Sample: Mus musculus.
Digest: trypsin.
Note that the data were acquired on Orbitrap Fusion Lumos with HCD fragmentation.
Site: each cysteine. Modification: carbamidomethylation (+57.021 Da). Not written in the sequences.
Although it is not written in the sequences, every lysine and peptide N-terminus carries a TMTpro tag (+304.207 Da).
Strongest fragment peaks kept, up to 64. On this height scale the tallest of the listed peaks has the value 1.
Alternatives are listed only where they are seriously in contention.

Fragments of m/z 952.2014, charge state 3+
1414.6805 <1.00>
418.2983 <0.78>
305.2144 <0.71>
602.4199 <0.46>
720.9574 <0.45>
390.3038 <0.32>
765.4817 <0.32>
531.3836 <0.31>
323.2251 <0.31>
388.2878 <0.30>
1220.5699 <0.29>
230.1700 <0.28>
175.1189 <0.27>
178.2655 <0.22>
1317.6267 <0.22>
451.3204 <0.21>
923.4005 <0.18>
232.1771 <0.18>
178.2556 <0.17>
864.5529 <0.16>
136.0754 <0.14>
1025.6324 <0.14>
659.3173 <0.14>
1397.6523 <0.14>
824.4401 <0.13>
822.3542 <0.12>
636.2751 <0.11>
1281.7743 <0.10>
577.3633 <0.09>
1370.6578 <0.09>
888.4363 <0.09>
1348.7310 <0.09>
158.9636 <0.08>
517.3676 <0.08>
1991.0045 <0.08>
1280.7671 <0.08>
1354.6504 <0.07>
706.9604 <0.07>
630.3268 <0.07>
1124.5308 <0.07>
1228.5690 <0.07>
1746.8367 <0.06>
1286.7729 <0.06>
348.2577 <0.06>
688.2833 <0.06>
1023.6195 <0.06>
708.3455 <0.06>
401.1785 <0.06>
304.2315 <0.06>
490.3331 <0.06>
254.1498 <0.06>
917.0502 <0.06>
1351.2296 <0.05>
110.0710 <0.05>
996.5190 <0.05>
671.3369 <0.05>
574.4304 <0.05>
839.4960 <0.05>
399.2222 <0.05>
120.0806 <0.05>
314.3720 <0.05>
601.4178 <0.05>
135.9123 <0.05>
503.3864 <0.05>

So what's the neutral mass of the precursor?
2853.582 Da, from (m/z − 1.00728) × 3.

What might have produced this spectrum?
IIAYVSGKPPPTVTWSMNER
Reliability: 99%
Alternatives: none in contention

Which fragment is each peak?
1414.6805  y12
418.2983  b1
305.2144  tag ion
602.4199  b3
720.9574  b8^2+
390.3038  a1
765.4817  b4
531.3836  b2
1220.5699  y10
175.1189  y1
1317.6267  y11
923.4005  y7
864.5529  b5
136.0754  immonium Y
659.3173  y11^2+
1397.6523  y12-NH3
822.3542  y6
636.2751  y5
577.3633  internal SGK
401.1785  y3-NH3
490.3331  internal GK
917.0502  b12^2+
574.4304  a3
399.2222  internal PTVT
503.3864  a2

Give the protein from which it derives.
Titin (Ttn, A2ASS6), residues 18333 to 18352.

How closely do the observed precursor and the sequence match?
With a calculated m/z of 952.1975, the error comes to +4.0 ppm.